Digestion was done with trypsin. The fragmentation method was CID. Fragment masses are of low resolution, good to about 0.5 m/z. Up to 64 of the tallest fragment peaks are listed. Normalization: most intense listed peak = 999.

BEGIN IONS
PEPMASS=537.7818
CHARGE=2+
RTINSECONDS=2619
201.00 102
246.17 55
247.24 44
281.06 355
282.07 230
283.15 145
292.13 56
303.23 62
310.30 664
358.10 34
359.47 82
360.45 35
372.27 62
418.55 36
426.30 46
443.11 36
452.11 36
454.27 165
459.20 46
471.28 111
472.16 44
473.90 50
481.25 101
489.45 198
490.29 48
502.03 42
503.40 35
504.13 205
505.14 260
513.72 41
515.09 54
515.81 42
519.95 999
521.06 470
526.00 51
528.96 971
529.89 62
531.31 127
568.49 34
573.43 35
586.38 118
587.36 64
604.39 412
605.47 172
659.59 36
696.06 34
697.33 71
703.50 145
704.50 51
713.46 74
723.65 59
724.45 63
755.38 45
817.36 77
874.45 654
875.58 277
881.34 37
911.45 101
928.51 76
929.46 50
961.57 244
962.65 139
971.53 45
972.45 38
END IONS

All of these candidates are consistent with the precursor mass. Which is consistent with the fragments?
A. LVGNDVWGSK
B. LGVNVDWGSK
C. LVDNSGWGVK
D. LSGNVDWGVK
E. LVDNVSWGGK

The answer is D. The number of matched b and y ions is 3 for A, 3 for B, 8 for C, 14 for D and 3 for E.

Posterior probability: 99%
Peak identities:
mz,ion
246.17,y_2
303.23,y_3
372.27,b_4
454.27,b_5-NH3
471.28,b_5 or y_4-H2O
481.25,y_9(2+)
489.45,y_4
490.29,y_4 iso1
528.96,precursor-H2O(2+)
586.38,b_6
604.39,y_5
605.47,y_5 iso1
703.50,y_6
704.50,y_6 iso1
755.38,b_7-NH3
874.45,y_8
875.58,y_8 iso1
911.45,b_9-NH3
928.51,b_9
929.46,b_9 iso1
961.57,y_9
962.65,y_9 iso1